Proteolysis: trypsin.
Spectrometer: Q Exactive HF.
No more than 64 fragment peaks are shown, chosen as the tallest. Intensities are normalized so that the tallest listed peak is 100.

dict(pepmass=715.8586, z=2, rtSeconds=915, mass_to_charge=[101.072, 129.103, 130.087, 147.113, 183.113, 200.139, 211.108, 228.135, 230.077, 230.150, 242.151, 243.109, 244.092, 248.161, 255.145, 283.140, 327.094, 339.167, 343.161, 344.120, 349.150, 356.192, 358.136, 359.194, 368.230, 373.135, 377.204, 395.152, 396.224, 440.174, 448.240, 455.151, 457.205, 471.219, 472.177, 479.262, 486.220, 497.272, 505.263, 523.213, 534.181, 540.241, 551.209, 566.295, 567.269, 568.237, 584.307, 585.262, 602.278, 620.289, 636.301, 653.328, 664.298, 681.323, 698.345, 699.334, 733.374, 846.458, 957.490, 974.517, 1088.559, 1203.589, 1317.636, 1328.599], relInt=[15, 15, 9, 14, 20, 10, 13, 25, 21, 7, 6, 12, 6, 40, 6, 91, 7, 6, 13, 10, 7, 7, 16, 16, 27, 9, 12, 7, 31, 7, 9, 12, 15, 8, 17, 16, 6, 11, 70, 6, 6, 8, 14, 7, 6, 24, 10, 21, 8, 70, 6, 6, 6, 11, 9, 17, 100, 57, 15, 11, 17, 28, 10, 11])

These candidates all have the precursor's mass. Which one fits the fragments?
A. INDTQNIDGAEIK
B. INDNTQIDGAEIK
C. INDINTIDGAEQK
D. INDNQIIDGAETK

Answer: D
Series b and y, matched ions: 6 for A, 8 for B, 6 for C and 17 for D.

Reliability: confident
Assignments:
imm(Q) 101.072
y1-18 129.103
y1-17 130.087
y1 147.113
a2 200.139
b2-17 211.108
b2 228.135
int(ND) 230.077
y2-18 230.150
int(QI) 242.151
int(NQ) 243.109
int(DGA) 244.092
y2 248.161
b3 343.161
int(NDN) 344.120
int(NQI) 356.192
int(DNQ) 358.136
y3-18 359.194
int(DGAE) 373.135
y3 377.204
b4-17 440.174
y4 448.240
b4 457.205
int(DNQI) 471.219
int(NDNQ) 472.177
y5 505.263
b5-17 568.237
b5 585.262
y6-18 602.278
y6 620.289
b6-17 681.323
b6 698.345
y7 733.374
y8 846.458
y9-17 957.490
y9 974.517
y10 1088.559
y11 1203.589
y12 1317.636